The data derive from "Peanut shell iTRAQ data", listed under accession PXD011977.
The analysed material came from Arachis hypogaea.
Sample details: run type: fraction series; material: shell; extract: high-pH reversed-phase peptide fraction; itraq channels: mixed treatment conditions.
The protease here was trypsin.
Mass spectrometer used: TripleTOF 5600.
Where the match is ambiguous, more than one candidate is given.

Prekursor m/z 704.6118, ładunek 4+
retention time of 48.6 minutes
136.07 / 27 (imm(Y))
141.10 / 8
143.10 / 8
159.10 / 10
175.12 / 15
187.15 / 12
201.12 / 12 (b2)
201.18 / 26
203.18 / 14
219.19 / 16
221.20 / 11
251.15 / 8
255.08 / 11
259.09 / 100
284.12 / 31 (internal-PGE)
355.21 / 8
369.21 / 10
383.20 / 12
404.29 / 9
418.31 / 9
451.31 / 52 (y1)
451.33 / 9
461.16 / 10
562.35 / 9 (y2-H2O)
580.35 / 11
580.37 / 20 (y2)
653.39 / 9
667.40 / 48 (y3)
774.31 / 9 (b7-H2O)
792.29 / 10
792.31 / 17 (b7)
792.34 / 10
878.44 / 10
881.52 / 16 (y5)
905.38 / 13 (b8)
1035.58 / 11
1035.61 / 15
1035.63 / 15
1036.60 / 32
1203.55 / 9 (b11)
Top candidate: ISMSEEDLLNAPGEVYSVTLSEK[iTRAQ8plex]
Reliability: fairly high
Matched intensity: 38% | Bonds covered: 8 of 22 | Precursor neutral mass: 2814.418 Da